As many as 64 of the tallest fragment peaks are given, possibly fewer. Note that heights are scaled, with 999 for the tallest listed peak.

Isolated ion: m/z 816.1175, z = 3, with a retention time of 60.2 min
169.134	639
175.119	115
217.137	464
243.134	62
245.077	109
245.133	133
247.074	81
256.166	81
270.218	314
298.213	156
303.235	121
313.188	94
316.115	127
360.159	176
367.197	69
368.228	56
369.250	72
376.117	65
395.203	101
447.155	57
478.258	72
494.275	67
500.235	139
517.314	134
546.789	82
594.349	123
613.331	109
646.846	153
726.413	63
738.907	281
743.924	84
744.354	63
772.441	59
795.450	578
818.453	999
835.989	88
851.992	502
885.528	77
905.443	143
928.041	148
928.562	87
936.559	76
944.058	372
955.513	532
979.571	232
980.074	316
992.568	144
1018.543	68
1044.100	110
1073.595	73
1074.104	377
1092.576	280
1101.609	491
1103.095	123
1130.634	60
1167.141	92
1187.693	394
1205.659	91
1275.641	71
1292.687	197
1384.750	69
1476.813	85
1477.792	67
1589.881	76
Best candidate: LMDEAK(prop)ILK(prop)SLHHPNIVGYR (confidence 90%)
Chemical formula: C111H180N30O30S
Monoisotopic mass: 2445.3202 Da
Explained intensity: 68%
Backbone bonds with an ion: 16 of 19
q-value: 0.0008
Precursor neutral mass: 2445.331 Da
Fragment assignments: y1 (175.119), y3 (395.203), y4 (494.275), y7 (818.453), y8 (955.513), y8++ (478.258), y9 (1092.576), y9++ (546.789), y10 (1205.659), y11 (1292.687), y11++ (646.846), y12 (1476.813), y12++ (738.907), y13 (1589.881), y13++ (795.450), y14++ (851.992), y15++ (944.058), y16++ (979.571), y17++ (1044.100), y18++ (1101.609), y19++ (1167.141), b2 (245.133), b3 (360.159), b6 (744.354), a2 (217.137), internal-DE (245.077), internal-MD (247.074), internal-AK(prop) (256.166), internal-K(prop)I-CO (270.218), internal-K(prop)I (298.213), internal-DEA (316.115), internal-AK(prop)I (369.250), internal-MDE (376.117), internal-MDEA (447.155), internal-DEAK(prop) (500.235), y16++ 13C (980.074)

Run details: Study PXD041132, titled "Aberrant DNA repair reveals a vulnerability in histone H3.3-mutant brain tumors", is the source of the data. The sample was taken from Homo sapiens. Conditions of this sample: strain: U2OS; material: cells (histone gel bands from total extract). Protease used: trypsin. Acquired on Q Exactive HF with HCD.